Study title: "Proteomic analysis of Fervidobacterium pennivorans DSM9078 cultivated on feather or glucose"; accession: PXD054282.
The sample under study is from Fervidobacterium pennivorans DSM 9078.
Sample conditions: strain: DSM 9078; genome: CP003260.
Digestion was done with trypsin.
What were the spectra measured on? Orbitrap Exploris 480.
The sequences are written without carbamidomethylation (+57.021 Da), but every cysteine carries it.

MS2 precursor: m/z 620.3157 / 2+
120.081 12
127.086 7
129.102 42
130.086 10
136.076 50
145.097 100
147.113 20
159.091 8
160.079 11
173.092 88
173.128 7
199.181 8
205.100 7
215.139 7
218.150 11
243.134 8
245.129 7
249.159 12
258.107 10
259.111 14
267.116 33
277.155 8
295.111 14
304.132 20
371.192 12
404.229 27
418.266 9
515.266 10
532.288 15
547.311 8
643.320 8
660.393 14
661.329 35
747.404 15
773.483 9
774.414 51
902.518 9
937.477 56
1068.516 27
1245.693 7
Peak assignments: 147.113 is y1 +K | 747.404 is y6 | 129.102 is y1-H2O | 130.086 is y1-NH3 | 120.081 is imm(F) | 136.076 is imm(Y)
Proposed peptide: ESIYPFIENK, probability 60%
Neutral mass: 1238.617 Da